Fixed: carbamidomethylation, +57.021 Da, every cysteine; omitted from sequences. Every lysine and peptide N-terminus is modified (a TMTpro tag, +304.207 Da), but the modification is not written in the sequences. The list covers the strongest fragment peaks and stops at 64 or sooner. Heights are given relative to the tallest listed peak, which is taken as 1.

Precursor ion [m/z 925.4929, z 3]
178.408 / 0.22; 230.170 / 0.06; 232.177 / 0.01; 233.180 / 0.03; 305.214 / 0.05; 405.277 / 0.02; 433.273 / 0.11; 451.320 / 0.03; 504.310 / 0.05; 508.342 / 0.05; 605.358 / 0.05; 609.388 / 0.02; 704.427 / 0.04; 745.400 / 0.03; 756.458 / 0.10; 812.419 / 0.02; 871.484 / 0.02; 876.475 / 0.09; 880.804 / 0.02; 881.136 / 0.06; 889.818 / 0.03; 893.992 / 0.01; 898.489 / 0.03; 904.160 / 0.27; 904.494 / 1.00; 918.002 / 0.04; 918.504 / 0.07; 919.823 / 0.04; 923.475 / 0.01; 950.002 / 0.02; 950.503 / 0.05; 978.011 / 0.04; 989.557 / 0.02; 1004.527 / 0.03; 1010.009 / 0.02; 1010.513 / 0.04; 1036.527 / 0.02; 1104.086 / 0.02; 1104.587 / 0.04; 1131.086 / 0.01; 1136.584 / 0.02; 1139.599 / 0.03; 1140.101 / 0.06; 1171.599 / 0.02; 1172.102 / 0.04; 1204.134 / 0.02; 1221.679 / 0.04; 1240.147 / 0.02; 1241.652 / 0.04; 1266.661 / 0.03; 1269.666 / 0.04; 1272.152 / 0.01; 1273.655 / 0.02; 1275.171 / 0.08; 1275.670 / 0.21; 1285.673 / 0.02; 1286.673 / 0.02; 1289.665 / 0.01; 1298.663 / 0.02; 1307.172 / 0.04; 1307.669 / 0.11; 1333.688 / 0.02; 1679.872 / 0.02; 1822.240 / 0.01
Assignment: QATVGDINTERPGM[+15.9949]LDFTGK (very high)
Mods: oxidation on M14
Molecular formula: C107[13C]14H198N28[15N]4O39S
Explained intensity: 37%
Bonds covered: 13 of 19
Organism: Homo sapiens
Neutral mass: 2773.457 Da
Stretches of unproven order: G5-D6, N8-E10, P12-L15
Fragment matches:
prec-64^3	904.16
b(1)	433.27
y(4)	756.46
b(6)	876.48
y(14)-64^2 iso1	918.50
y(19)-64^2 iso1	1140.10
b(2)	504.31
b(3)	605.36
y(2)	508.34
intact tag	305.21
y(14)-64^2	918.00
b(4)	704.43
b(16)^2 iso1	1010.51
y(19)^2 iso1	1172.10
prec-17^3	919.82
y(9)-64	1221.68
y(19)-64^2	1139.60
b(11)^2	745.40
y(1)	451.32
y(14)^2	950.00
b(16)^2	1010.01
y(5)	871.48
b(7)	989.56
b(10)	1333.69
y(9) iso1	1286.67
y(3)	609.39
y(9)	1285.67
y(19)^2	1171.60
a(1)	405.28

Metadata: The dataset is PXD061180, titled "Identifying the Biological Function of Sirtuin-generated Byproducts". The sample is from Homo sapiens. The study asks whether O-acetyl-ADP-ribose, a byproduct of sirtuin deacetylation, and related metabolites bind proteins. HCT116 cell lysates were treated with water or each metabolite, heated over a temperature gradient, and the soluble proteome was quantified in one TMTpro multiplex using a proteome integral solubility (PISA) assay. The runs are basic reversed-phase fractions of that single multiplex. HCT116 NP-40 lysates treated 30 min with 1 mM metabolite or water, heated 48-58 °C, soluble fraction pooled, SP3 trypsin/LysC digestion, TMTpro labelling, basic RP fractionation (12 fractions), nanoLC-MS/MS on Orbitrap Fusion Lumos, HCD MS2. Conditions of this sample: strain: HCT116; material: cell lysate; extract: soluble fraction after 48-58 °C heat gradient; multiplexed treatments: water control, O-acetyl-ADP-ribose, ADP-ribose, nicotinamide, NAD, AMP (1 mM each). Protease used: trypsin. These are HCD spectra acquired on Orbitrap Fusion Lumos.